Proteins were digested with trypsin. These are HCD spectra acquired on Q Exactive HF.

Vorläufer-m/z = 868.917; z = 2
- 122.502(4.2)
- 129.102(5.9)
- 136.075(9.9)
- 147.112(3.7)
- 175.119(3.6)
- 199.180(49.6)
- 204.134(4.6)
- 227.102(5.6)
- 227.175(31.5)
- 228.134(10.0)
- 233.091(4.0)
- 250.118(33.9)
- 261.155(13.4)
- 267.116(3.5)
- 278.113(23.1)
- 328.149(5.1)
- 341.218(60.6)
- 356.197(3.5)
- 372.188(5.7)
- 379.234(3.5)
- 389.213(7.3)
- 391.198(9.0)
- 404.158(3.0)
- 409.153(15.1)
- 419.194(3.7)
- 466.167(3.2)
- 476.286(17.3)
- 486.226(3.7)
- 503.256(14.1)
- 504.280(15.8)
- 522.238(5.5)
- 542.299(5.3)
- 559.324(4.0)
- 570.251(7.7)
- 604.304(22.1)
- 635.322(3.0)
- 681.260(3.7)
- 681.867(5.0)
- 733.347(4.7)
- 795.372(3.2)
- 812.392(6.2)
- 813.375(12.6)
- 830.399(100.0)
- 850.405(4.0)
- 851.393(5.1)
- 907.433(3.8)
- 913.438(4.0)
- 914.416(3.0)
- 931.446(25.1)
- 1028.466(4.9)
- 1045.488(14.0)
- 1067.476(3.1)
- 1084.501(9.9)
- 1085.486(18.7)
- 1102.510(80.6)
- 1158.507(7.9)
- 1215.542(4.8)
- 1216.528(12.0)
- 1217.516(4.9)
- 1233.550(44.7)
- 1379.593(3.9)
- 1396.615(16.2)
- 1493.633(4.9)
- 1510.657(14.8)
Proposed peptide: LINYMGNTPETNQGGK - very high, 99%
Elemental formula: C73H117N21O26S
Calculated mass: 1735.8199 Da
Cleavages seen: 14 of 15
Precursor neutral mass: 1735.819 Da
Residues whose order the peaks leave open: none
Interpreted peaks: {"147.112": "y1", "204.134": "y2", "261.155": "y3", "389.213": "y4", "503.256": "y5", "604.304": "y6", "733.347": "y7", "830.399": "y8", "931.446": "y9", "1045.488": "y10", "1102.510": "y11", "1233.550": "y12", "1396.615": "y13", "1510.657": "y14", "227.175": "b2", "341.218": "b3", "504.280": "b4", "635.322": "b5", "907.433": "b8", "129.102": "y1-H2O", "372.188": "y4-NH3", "486.226": "y5-NH3", "812.392": "y8-H2O", "813.375": "y8-NH3", "913.438": "y9-H2O", "914.416": "y9-NH3", "1028.466": "y10-NH3", "1084.501": "y11-H2O", "1085.486": "y11-NH3", "1215.542": "y12-H2O", "1216.528": "y12-NH3", "1379.593": "y13-NH3", "1493.633": "y14-NH3", "199.180": "a2", "476.286": "a4", "227.102": "PE internal", "228.134": "IN internal", "250.118": "NY-CO internal", "278.113": "NY internal", "328.149": "TPE internal", "391.198": "INY internal", "404.158": "MGNT internal", "409.153": "NYM internal", "522.238": "INYM internal", "570.251": "PETNQ internal", "136.075": "imm Y"}